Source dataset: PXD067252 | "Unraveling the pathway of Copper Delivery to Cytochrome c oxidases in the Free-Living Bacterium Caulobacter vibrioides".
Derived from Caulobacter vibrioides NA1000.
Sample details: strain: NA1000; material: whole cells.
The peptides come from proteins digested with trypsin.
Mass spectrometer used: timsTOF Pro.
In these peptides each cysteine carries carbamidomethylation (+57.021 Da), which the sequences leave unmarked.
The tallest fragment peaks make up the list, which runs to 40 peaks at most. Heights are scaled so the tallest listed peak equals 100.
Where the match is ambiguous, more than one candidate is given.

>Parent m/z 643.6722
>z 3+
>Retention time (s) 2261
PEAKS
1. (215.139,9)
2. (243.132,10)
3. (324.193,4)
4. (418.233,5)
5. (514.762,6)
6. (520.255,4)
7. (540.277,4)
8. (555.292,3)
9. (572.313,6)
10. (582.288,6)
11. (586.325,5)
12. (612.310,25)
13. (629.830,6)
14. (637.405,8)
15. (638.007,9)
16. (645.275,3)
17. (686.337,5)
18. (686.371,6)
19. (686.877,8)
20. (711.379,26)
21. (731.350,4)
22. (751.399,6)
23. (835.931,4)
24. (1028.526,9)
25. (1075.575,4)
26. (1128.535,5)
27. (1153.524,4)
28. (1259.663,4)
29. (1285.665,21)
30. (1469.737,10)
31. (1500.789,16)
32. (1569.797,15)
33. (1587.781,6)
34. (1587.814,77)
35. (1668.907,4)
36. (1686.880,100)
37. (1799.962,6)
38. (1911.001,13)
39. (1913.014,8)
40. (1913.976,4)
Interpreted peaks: y4 418.233; y5 +H 555.292; y6 +G 612.310; y7 +V 711.379; y10++ +RYI 572.313; y11++ +D 629.830; y12++ +L 686.371; y13 +E 1500.789; y14 +S 1587.814; y15 +V 1686.880; y16 +I 1799.962; b2 +EI 243.132; y14-H2O 1569.797; b3-H2O 324.193; a2 215.139; y12++ isotope 686.877
Best hit: EIVSELDRYIVGHAEAK, 99%
Calculated monoisotopic mass: 1928.0003 Da
Matched intensity: 68%
Cleavages seen: 11 of 16
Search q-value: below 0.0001
From protein: ATP-dependent protease ATPase subunit HslU (hslU, B8GW06)
Taxon: Caulobacter vibrioides
Measured neutral mass: 1927.995 Da
Order taken from the database: R8-I10, A14-K17